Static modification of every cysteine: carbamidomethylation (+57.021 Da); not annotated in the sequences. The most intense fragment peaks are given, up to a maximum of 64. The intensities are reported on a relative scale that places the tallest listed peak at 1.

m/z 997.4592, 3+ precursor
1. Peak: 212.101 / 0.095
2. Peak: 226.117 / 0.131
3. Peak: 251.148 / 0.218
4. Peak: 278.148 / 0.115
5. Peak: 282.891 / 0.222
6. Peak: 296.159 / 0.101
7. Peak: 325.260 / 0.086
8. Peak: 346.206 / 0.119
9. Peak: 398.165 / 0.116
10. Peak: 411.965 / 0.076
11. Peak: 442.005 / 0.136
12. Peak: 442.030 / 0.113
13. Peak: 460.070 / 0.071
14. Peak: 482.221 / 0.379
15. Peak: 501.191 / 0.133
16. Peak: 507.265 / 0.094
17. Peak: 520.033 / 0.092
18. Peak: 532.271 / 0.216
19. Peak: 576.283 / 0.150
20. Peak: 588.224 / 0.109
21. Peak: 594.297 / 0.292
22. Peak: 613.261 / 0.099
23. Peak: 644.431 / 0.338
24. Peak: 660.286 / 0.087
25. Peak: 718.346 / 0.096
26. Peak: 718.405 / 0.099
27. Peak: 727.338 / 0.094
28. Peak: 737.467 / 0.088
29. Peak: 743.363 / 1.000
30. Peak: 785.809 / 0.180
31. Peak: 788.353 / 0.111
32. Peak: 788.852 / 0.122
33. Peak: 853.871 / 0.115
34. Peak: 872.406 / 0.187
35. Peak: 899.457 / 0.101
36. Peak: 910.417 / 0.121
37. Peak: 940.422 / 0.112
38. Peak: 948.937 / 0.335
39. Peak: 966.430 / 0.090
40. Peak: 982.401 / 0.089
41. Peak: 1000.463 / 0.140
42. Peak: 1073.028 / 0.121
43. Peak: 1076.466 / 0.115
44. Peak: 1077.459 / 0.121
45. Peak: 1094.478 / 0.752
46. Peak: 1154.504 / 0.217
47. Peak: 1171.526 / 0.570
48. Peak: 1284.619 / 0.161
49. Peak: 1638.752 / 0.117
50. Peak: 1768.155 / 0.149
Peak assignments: 346.206 is y3 +AQK, 532.271 is y5 +GE, 743.363 is y7 +PN, 872.406 is y8 +E, 1000.463 is y9 +Q, 1171.526 is y11 +GN, 1284.619 is y12 +L, 948.937 is y18^2+, 251.148 is b2 +LH, 507.265 is b4 +QQ, 594.297 is b5 +S, 1094.478 is b10, 788.353 is b15^2+, 853.871 is b16^2+ +M, 910.417 is b17^2+ +L, 1154.504 is y11-NH3, 940.422 is y18-NH3^2+, 576.283 is b5-H2O, 1076.466 is b10-H2O, 1077.459 is b10-NH3, 212.101 is internal PN, 278.148 is internal PPT-H2O, 296.159 is internal PPT, 398.165 is internal EPNG, 482.221 is internal PPTAD, 501.191 is internal PSSND, 613.261 is internal PPTADM, 788.852 is b15^2+ iso1
Interpretation: LHQQSPSSNDPPTADMLGNQEPNGEAQK [probable]
Formula: C122H192N38O48S
Monoisotopic mass: 2989.3472 Da
Error: +2.9 ppm
Cleavages seen: 12 of 27
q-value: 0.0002
Protein match: Huntingtin (HTT, A0A671YLK0)
Position in protein: 1686-1713
Measured neutral mass: 2989.356 Da

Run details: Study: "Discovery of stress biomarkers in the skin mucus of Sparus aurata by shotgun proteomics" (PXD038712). Taxonomy: Sparus aurata. Digestion: trypsin. Acquisition was done on Q Exactive.